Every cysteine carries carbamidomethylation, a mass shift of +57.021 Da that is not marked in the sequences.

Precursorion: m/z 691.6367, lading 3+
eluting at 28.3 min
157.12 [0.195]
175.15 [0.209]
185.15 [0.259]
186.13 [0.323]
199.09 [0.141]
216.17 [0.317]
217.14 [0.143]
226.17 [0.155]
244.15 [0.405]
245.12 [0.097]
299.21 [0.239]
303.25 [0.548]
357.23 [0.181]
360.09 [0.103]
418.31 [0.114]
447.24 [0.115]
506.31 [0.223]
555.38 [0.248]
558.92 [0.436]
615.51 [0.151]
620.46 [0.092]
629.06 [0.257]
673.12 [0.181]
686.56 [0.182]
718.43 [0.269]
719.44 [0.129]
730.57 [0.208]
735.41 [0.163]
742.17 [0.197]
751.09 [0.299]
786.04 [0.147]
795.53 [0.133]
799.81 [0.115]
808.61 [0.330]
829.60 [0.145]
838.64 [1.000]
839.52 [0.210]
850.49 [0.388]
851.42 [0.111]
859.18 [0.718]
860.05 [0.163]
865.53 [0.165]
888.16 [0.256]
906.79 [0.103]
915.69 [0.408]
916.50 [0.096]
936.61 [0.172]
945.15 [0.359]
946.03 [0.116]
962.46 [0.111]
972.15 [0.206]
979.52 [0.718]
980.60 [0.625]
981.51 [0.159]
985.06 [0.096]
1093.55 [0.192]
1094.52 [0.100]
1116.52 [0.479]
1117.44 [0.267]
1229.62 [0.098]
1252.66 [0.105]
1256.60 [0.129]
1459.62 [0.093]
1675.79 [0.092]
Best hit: NELTDEDYNNFYHDKR [99%]
Modifications: none | Formula: C89H125N25O33 | Theoretical neutral mass: 2071.8872 Da | Intensity explained: 41%
Peaks accounted for:
| m/z | ion |
|---|---|
| 175.15 | y1 |
| 303.25 | y2 |
| 418.31 | y3 |
| 555.38 | y4 |
| 718.43 | y5 |
| 865.53 | y6 |
| 979.52 | y7 |
| 1093.55 | y8 |
| 1256.60 | y9 |
| 629.06 | y9++ |
| 686.56 | y10++ |
| 808.61 | y12++ |
| 859.18 | y13++ |
| 915.69 | y14++ |
| 244.15 | b2 |
| 357.23 | b3 |
| 157.12 | y1-H2O |
| 226.17 | b2-H2O |
| 216.17 | a2 |
| 751.09 | y11++ or b12-H2O++ |
| 962.46 | y7-NH3 or b8-H2O |
| 719.44 | y5 isotope |

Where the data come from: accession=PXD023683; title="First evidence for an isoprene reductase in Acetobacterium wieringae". The sample: organism: enrichment culture (Acetobacterium wieringae and Comamonas sp.); material: cells; medium: H2/bicarbonate minimal medium; treatment: isoprene; time: 10 days. The proteins were cleaved with trypsin. Acquisition: HCD on Orbitrap Fusion Lumos. Low-resolution MS/MS; allow 0.5 m/z on fragment masses.